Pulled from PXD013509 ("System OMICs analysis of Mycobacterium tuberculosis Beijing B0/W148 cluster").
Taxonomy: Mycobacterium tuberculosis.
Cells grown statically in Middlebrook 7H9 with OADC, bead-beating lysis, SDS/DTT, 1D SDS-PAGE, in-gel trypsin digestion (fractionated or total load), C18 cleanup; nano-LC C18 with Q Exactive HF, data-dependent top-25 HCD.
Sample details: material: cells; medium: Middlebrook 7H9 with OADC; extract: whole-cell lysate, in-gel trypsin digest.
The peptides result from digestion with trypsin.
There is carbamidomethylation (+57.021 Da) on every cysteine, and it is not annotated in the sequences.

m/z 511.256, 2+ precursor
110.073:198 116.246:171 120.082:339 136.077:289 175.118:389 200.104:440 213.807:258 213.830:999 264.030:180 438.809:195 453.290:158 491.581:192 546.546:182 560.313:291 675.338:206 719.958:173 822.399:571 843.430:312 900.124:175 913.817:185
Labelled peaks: y(1) +R 175.118 | y(5) 560.313 | y(6) +D 675.338 | y(7) +F 822.399 | b(2) +AQ 200.104 | imm. F 120.082
What it could be:
1. AQFDSLGQR [high, 99%]
PTMs: none | Formula: C43H68N14O15 | Share of listed intensity explained: 38% | Neutral mass: 1020.497 Da | Order not shown by the fragments: A1-Q2, S5-Q8